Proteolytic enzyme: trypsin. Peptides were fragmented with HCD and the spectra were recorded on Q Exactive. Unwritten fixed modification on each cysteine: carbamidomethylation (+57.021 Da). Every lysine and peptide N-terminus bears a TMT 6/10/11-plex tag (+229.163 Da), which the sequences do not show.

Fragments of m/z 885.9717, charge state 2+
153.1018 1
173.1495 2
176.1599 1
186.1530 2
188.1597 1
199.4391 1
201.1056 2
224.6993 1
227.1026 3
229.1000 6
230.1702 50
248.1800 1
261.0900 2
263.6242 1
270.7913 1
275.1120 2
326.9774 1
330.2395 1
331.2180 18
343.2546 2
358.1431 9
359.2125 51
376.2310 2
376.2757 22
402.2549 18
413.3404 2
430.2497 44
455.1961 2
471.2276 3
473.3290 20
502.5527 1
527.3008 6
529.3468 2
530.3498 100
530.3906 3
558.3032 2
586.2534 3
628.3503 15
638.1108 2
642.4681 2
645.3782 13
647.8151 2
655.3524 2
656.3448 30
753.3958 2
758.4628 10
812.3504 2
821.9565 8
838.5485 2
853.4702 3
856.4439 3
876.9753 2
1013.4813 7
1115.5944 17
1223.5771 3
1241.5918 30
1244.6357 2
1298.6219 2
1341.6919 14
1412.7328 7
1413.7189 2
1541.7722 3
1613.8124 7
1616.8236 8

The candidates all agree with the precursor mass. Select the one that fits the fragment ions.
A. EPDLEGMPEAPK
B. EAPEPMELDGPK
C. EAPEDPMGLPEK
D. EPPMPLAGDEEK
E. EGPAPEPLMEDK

B.

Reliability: 0.99
Matched peaks: y1 (376.2757); y2 (473.3290); y3 (530.3498); y4 (645.3782); y5 (758.4628); y8 (1115.5944); y8^2 (558.3032); y9 (1244.6357); y10 (1341.6919); y11 (1412.7328); b1 (359.2125); b2 (430.2497); b3 (527.3008); b4 (656.3448); b5 (753.3958); b7 (1013.4813); b9 (1241.5918); b10 (1298.6219); y4-17 (628.3503); b9-18 (1223.5771); a1 (331.2180); a2 (402.2549); precursor-18^2 (876.9753); int PM-28 (201.1056); int PE (227.1026); int PM (229.1000); int ME (261.0900); int EPM (358.1431); int PEPM (455.1961); int PMEL (471.2276); int PMELD (586.2534); tag ion (230.1702)